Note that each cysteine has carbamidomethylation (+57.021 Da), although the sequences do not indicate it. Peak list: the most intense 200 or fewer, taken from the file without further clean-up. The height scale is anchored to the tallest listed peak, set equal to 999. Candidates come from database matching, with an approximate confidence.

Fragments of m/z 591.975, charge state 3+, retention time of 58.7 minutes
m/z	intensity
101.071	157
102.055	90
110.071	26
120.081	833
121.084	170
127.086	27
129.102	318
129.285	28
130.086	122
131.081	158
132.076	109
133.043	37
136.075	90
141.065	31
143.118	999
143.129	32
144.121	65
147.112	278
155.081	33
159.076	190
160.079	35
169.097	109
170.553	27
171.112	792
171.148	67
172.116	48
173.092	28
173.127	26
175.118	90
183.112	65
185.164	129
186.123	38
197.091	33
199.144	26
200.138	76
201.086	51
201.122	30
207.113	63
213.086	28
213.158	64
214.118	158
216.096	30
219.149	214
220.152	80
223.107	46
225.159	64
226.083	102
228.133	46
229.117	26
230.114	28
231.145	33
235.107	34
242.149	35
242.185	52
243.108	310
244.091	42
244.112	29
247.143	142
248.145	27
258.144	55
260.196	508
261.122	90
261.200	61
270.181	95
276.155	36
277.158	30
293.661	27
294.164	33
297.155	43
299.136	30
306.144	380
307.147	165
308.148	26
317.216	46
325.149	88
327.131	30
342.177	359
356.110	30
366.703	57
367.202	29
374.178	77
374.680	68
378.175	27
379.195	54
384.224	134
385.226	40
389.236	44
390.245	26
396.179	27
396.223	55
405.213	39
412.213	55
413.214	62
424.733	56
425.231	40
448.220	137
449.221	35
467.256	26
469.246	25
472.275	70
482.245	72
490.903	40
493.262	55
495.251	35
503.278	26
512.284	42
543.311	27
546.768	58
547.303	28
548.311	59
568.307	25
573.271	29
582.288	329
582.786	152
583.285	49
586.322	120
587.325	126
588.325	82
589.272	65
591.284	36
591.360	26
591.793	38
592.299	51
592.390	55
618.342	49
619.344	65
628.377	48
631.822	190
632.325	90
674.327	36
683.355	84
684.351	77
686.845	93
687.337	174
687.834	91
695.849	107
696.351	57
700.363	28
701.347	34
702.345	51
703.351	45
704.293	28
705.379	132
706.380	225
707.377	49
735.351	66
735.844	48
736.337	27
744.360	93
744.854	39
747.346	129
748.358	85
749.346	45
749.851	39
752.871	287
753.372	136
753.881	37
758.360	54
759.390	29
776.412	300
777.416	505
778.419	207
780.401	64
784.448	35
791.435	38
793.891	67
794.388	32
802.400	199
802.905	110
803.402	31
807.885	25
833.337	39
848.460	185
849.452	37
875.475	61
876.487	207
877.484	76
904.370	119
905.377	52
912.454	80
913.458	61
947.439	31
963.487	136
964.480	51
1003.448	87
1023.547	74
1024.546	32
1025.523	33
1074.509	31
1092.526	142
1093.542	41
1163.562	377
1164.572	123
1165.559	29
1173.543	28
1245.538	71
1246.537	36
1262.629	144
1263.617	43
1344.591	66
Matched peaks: 143.118 a2 | 171.112 b2 | 260.196 y2 | 1163.562 y10 | 342.177 int(VNQ) | 582.288 y10++ | 129.102 y1-H2O | 243.108 int(NQ) | 752.871 y13++ | 147.112 y1 | 802.400 y14++ | 631.822 y11++ | 848.460 y7 | 687.337 y12-NH3++ | 214.118 int(VN) | 101.071 Q immonium | 582.786 y10++ isotope | 1262.629 y11 | 1092.526 y9 | 963.487 y8 | 753.372 y13++ isotope | 384.224 b4 | 1164.572 y10 isotope | 130.086 y1-NH3 | 802.905 y14++ isotope | 695.849 y12++ | 270.181 b3 | 744.360 y13-NH3++ | 686.845 y12-H2O++ | 687.834 y12-NH3++ isotope | 102.055 E immonium | 632.325 y11++ isotope | 136.075 Y immonium | 200.138 int(QV-CO) | 482.245 y8++ | 472.275 y4 | 793.891 y14-NH3++ | 171.148 int(VV-CO) | 144.121 a2 isotope | 413.214 int(NQVA) | 261.200 y2 isotope | 546.768 y9++ | 696.351 y12++ isotope | 424.733 y7++ | 396.223 y6++ | 242.185 a3 | 201.086 int(AE) | 583.285 y10++ 2nd isotope | 628.377 y5 | 172.116 b2 isotope | 228.133 int(QV) | 749.346 b14-NH3++ | 512.284 b5 | 385.226 b4 isotope | 425.231 y7++ isotope | 749.851 b14-NH3++ isotope | 186.123 int(VN-CO) | 791.435 y6 | 495.251 b5-NH3 | 794.388 y14-NH3++ isotope | 803.402 y14++ 2nd isotope | 1074.509 y9-H2O | 201.122 int(DL-CO) | 244.112 int(NQ) isotope | 173.092 int(AE-CO) | 213.086 int(PD) | 229.117 int(DL) | 199.144 int(VV)
Top hit: AVVNQVAEN(+0.98)GYRPDLK
Conf.: high, 99%
PTMs: deamidation on N9 | Explained intensity: 48% | Bonds covered: 13 of 15 | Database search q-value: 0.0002 | Observed mass: 1772.903 Da | Order taken from the database: A1-V2, P13-D14

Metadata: Sample organism: Marchantia polymorpha. Experimental condition: run type: fraction series; material: thallus with rhizoids; pooled conditions: Tak-1, Tak-2, Mpfer-1, Mpmri-1; extract: strong cation exchange fractionation; fraction: SCX fraction 6. The digest was prepared with trypsin. Instrument: Q Exactive Plus (fragmentation by HCD).